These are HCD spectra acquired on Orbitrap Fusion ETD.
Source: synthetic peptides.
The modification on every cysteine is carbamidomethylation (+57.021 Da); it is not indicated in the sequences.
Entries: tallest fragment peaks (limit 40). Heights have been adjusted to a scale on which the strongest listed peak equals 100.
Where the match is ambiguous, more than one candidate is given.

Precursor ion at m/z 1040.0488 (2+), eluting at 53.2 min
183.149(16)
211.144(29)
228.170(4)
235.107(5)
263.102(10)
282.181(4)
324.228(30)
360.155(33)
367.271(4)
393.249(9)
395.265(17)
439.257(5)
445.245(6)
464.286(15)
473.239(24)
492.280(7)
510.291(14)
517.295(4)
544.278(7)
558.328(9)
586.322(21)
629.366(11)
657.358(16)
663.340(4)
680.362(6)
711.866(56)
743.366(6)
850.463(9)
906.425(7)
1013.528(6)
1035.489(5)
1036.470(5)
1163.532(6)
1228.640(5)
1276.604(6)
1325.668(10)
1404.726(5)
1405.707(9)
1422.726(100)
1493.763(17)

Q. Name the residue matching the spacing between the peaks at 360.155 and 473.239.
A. Gap 113.084: leucine or isoleucine (L/I), residue mass 113.084.

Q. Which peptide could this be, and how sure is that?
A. DFPLLAPPTNYGLYEQLK
P(correct): 0.99

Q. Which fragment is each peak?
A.
* 517.295 = y4
* 680.362 = y5
* 850.463 = y7
* 1013.528 = y8
* 1325.668 = y11
* 663.340 = y11^2+
* 1422.726 = y12
* 711.866 = y12^2+
* 1493.763 = y13
* 263.102 = b2
* 360.155 = b3
* 473.239 = b4
* 586.322 = b5
* 657.358 = b6
* 1404.726 = y12-H2O
* 1405.707 = y12-NH3
* 235.107 = a2
* 445.245 = a4
* 558.328 = a5
* 629.366 = a6
* 183.149 = internal PL-CO
* 211.144 = internal PL
* 282.181 = internal LAP
* 324.228 = internal PLL
* 395.265 = internal PLLA

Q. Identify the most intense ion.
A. The annotation at m/z 1422.726 is y12, which stands for the last 12 residues (PPTNYGLYEQLK), charge 1+.